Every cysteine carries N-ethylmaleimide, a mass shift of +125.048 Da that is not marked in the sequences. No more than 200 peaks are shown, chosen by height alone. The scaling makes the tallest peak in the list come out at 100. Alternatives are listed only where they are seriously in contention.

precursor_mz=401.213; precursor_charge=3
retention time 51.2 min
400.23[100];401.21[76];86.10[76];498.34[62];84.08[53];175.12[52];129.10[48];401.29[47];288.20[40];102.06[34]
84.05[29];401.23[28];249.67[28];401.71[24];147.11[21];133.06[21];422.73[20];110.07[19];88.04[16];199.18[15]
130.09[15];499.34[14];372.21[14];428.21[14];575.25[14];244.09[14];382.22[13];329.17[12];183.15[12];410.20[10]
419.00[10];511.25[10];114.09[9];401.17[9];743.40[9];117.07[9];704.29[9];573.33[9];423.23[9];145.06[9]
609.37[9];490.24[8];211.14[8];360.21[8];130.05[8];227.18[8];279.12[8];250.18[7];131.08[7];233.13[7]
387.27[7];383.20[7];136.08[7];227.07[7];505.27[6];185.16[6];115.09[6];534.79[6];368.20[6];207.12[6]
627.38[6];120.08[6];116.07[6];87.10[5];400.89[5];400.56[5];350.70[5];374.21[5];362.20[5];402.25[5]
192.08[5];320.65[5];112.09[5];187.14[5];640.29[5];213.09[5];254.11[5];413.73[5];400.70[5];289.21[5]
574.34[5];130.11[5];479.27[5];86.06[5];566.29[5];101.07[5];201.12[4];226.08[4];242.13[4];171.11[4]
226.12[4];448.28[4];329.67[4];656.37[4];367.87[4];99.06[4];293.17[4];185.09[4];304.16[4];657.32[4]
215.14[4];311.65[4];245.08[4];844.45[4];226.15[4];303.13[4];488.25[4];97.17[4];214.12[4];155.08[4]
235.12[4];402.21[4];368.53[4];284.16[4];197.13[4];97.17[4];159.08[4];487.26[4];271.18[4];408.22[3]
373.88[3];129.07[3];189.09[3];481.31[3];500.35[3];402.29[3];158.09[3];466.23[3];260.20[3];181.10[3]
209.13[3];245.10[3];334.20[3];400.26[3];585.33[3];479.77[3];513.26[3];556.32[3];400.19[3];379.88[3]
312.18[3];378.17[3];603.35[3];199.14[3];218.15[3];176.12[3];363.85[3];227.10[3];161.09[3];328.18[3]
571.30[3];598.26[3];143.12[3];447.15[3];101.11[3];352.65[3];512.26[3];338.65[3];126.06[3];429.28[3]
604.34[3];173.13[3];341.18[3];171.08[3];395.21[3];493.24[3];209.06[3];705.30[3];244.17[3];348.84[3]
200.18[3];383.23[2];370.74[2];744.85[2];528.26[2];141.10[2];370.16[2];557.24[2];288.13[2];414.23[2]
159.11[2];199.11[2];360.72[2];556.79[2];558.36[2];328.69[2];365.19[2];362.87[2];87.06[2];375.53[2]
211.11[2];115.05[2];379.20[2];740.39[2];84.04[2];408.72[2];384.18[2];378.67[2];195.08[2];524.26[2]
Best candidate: KPDSM(+15.99)EPILR 99%
Modifications: oxidation on M5
Formula: C51H88N14O17S
Theoretical neutral mass: 1200.6173 Da
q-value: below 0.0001
Protein match: Insulin-degrading enzyme (Ide, P22817)
Protein positions: 14-23
Neutral mass: 1200.617 Da
Peak annotations:
m/z 84.05: immonium E-H2O
m/z 84.08: immonium K-NH3
m/z 86.10: immonium L/I
m/z 87.10: immonium L/I isotope
m/z 88.04: immonium D
m/z 101.11: a1
m/z 102.06: immonium E
m/z 112.09: immonium R-NH3
m/z 158.09: y1-NH3
m/z 175.12: y1
m/z 176.12: y1 isotope
m/z 209.13: b2-NH3
m/z 226.15: b2
m/z 249.67: y4^2
m/z 250.18: y4^2 isotope
m/z 271.18: y2-NH3
m/z 279.12: b5-H2O^2
m/z 288.13: b5^2
m/z 288.20: y2
m/z 289.21: y2 isotope
m/z 341.18: b3
m/z 352.65: b6^2
m/z 379.20: y6-NH3^2
m/z 379.88: precursor-CH4SO^3
m/z 395.21: precursor-H2O^3
m/z 410.20: b4-H2O
m/z 428.21: b4
m/z 447.15: int PDSM(+15.99)
m/z 481.31: y4-NH3
m/z 498.34: y4
m/z 499.34: y4 isotope
m/z 500.35: y4 2nd isotope
m/z 511.25: b5-CH4SO
m/z 512.26: b5-CH4SO isotope
m/z 528.26: y9-H2O^2
m/z 557.24: b5-H2O
m/z 575.25: b5
m/z 609.37: y5-H2O
m/z 627.38: y5
m/z 640.29: b6-CH4SO
m/z 704.29: b6
m/z 705.30: b6 isotope

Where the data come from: Derived from Drosophila melanogaster. Sample conditions: strain: S2R+; material: cells; genotype: control knockdown (lacZ dsRNA). Proteolytic enzyme: trypsin. The instrument was Q Exactive Plus, and the fragmentation method was HCD.